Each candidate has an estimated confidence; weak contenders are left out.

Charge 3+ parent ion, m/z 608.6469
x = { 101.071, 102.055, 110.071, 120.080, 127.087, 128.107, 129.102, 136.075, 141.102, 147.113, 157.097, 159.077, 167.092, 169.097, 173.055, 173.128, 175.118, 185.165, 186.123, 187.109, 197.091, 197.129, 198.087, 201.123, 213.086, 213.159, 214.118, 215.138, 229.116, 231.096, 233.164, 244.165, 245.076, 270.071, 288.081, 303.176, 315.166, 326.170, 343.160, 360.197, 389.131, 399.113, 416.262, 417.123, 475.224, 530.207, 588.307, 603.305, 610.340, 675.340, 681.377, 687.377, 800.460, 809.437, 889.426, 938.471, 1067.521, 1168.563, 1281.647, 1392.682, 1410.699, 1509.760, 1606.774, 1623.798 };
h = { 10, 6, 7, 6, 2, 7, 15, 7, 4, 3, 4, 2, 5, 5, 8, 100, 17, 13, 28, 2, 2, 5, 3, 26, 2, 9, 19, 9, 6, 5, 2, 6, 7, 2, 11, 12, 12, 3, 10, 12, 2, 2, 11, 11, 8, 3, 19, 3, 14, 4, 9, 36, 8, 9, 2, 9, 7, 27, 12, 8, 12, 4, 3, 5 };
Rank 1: TVNVELTEEQAH(+57.02)IQR
Probability correct: 90%
Modifications: carbamidomethylation on H12
Chemical formula: C76H126N24O28
Calculated mass: 1822.9173 Da
Error: +0.8 ppm
Matched intensity: 63%
Backbone bonds with an ion: 13 of 14
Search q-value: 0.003
Observed mass: 1822.919 Da
Order not shown by the fragments: T1-V2
Annotated peaks: 173.128: a2; 186.123: int. VN-CO; 1168.563: y9; 201.123: b2; 214.118: int. VN; 175.118: y1; 610.340: y4; 315.166: b3; 303.176: y2; 1281.647: y10; 1410.699: y11; 416.262: y3; 101.071: Imm-Q; 343.160: int. NVE; 938.471: y7; 215.138: int. LT; 809.437: y6; 681.377: y5; 1392.682: y11-H2O; 1067.521: y8; 110.071: Imm-H; 102.055: Imm-E; 229.116: int. VE; 1623.798: y13; 231.096: int. TE; 197.129: int. LT-H2O; 1509.760: y12; 1606.774: y13-NH3; 213.086: int. TE-H2O

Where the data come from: Enzymatic digestion was performed using trypsin. Data acquired on Q Exactive. Fragment peaks have been charge-reduced to 1+ wherever their charge could be determined.